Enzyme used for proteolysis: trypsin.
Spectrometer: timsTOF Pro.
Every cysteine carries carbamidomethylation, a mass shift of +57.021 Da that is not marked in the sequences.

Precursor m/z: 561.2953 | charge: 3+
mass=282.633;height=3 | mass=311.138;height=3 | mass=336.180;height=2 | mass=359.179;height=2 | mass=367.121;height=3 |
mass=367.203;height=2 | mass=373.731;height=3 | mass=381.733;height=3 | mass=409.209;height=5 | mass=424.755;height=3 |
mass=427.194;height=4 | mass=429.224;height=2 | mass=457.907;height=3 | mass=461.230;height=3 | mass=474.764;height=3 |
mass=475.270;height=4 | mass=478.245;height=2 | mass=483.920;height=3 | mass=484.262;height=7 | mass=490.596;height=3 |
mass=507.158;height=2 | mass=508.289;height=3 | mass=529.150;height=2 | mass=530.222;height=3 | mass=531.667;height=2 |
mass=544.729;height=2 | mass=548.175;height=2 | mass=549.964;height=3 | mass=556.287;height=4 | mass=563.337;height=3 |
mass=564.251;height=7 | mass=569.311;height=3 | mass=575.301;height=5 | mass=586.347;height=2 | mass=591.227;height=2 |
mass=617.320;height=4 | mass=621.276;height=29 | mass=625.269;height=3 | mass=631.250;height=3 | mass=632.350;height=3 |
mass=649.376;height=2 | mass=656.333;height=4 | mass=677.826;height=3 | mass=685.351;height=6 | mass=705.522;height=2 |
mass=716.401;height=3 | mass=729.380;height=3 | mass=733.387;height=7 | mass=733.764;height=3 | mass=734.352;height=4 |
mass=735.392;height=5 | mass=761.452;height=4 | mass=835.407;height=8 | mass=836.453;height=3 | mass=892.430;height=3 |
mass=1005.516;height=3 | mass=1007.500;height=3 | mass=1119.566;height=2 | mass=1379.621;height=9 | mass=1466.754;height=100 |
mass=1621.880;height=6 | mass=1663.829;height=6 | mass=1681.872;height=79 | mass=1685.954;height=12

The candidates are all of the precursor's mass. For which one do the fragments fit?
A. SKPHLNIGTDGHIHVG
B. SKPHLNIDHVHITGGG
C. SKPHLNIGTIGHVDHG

Result: C, SKPHLNIGTIGHVDHG.

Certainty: confident, 99%
Fragment annotation: 282.63 = y5++ | 311.14 = y6++ | 409.21 = y8-H2O++ | 427.19 = y4 | 474.76 = b9++ | 563.34 = b5 | 564.25 = y5 | 621.28 = y6 | 632.35 = PHLNIG internal | 685.35 = y13++ | 734.35 = y7 | 735.39 = b14++ | 835.41 = y8 | 892.43 = y9 | 1005.52 = y10 | 1119.57 = y11 | 1466.75 = y14 | 1681.87 = precursor